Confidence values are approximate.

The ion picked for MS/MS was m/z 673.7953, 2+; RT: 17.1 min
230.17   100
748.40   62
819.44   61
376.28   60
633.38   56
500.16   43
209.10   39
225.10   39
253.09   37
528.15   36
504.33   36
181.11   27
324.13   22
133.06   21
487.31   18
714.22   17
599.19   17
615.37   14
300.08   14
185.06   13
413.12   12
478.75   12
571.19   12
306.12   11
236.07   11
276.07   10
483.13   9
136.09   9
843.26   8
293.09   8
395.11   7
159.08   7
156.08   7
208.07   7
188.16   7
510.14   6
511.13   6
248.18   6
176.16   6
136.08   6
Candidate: DC[Carbamidomethyl]DHADEQK[TMT6plex]
Confidence: 99%
Modifications: carbamidomethylation on C2 and a TMT 6/10/11-plex tag on K9
Calculated mass: 1345.5771 Da
Precursor error: -0.8 ppm
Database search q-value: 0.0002
Observed mass: 1345.576 Da
Order not shown by the fragments: D1-C2
Fragment matches: 230.17 whole tag | 748.40 y4 | 819.44 y5 | 376.28 y1 | 633.38 y3 | 500.16 a4 | 209.10 int(HA) | 225.10 int(DH-28) | 253.09 int(DH) | 528.15 b4 | 504.33 y2 | 181.11 int(HA-28) | 324.13 int(DHA) | 487.31 y2-17 | 714.22 b6 | 599.19 b5 | 615.37 y3-18 | 413.12 b7-18(2+) | 478.75 y6(2+) | 571.19 a5 | 276.07 b2 | 843.26 b7 | 510.14 b4-18

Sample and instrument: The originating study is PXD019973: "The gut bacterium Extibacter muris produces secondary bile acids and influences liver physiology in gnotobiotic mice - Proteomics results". Species of origin: Mus musculus. Conditions of this sample: material: liver. Protein cleavage by trypsin. Spectra from Q Exactive HF.